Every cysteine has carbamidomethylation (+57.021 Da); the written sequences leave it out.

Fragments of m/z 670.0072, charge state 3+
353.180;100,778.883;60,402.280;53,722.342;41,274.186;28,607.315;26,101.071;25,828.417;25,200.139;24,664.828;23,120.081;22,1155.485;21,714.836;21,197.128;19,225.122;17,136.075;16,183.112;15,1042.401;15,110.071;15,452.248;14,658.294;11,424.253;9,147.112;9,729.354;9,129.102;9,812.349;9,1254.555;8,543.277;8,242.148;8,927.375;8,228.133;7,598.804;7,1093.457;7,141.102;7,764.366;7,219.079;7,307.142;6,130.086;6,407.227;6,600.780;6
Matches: {"[Gln->pyro-Glu]-QLQVLDDQGPEREDVRK": "99%"}
Formula: C84H138N26O31
Mass error: -1.2 ppm
Explained intensity: 66%
Species: Homo sapiens
Residues whose order the peaks leave open: Q1-L2, Q8-D14, V15-R16
Annotation:
mz,ion
101.071,immonium Q
129.102,y1-H2O+
130.086,y1-NH3+
147.112,y1+
197.128,a2+
200.139,int(QV-CO)
225.122,b2+
228.133,int(QV)
242.148,int(LQ)
353.180,b3+
402.280,y3+
424.253,a4+
452.248,b4+
598.804,y10-NH3++
607.315,y10++
664.828,y11++
722.342,y12++
778.883,y13++
828.417,y14++

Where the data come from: Organism of origin: Homo sapiens. Recorded for this sample: strain: HEK293; material: cells; extract: total proteome; method: SILAC labelling; fraction: 10. Digestion of the proteins employed trypsin. Fragmentation used: HCD.